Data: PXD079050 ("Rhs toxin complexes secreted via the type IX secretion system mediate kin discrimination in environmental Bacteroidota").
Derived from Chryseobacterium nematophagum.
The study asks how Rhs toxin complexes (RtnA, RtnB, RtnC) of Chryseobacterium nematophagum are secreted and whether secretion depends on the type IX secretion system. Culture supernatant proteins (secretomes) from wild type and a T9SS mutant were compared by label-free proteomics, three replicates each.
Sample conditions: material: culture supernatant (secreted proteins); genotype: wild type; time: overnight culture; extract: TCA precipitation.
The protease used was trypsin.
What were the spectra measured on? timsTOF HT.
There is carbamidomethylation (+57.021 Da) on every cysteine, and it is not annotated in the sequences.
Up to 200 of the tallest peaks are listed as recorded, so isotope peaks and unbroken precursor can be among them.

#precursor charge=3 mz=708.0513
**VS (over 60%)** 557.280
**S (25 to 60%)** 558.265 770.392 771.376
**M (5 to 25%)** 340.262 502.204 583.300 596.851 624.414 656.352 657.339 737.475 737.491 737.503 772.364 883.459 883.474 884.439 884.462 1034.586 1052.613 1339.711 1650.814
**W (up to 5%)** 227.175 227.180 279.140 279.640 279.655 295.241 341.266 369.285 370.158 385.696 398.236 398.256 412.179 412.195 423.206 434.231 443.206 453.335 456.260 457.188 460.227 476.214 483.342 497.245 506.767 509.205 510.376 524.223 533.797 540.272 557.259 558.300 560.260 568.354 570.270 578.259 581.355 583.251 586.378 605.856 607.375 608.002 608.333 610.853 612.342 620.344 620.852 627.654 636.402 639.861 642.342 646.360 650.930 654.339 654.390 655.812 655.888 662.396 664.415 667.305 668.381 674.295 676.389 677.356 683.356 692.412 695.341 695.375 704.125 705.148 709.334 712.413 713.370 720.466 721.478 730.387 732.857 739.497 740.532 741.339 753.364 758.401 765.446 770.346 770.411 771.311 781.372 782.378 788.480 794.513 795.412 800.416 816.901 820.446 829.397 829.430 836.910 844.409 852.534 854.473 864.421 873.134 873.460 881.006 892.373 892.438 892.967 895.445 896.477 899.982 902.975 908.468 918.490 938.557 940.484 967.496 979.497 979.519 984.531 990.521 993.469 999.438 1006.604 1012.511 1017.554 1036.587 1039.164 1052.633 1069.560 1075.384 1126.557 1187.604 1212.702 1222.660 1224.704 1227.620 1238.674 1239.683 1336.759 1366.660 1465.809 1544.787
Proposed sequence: IIILGNLGGSN[+0.9840]WINVPNNGR [0.60] or IIILGNLGGSNWINVPNNGR via the M+1 peak [0.30]
Neutral mass: 2121.132 Da
Peak annotations (top candidate): 227.175 is b2, 279.140 is y5++, 340.262 is b3, 341.266 is b3 iso1, 385.696 is y7++, 443.206 is y4-NH3, 453.335 is b4, 460.227 is y4, 557.280 is y5, 607.375 is b6-NH3, 624.414 is b6, 655.812 is y12-H2O++, 656.352 is y6, 720.466 is b7-NH3, 737.491 is b7, 753.364 is y7-NH3, 770.392 is y7, 794.513 is b8, 883.474 is y8, 938.557 is b10, 1036.587 is b11-NH3, 1069.560 is y9, 1222.660 is b12-NH3, 1239.683 is b12